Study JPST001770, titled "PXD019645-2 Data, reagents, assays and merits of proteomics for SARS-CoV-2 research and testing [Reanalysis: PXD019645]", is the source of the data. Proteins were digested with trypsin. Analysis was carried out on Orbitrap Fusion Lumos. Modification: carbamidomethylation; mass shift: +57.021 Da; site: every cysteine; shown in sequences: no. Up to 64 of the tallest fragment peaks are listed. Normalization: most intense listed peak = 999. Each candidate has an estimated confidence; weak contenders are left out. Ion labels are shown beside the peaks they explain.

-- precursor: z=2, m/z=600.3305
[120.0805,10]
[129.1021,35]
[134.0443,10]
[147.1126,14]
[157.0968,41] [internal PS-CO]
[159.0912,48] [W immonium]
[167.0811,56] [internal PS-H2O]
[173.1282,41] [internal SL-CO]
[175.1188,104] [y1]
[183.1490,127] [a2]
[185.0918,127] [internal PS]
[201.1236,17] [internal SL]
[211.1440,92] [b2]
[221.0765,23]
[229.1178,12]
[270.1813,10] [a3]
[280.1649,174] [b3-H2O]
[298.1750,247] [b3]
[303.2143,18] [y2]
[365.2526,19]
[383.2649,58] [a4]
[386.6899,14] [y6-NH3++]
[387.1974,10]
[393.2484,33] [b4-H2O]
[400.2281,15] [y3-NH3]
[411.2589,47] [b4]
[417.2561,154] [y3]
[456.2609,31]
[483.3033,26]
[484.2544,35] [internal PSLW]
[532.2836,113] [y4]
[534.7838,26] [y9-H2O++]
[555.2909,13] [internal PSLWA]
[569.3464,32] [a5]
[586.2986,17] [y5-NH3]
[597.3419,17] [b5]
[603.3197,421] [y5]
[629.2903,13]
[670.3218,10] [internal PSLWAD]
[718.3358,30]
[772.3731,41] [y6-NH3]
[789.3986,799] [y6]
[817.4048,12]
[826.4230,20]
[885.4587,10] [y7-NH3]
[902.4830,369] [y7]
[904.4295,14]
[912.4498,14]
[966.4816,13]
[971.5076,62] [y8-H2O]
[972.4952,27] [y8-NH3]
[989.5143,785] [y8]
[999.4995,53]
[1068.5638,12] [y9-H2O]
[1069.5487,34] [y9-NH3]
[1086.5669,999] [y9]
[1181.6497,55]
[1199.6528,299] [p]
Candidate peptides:
1) LPSLWADNKR (99%)
Precursor error: +0.5 ppm
Cleavages seen: 9 of 9
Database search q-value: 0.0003
Neutral mass: 1198.646 Da
Stretches of unproven order: none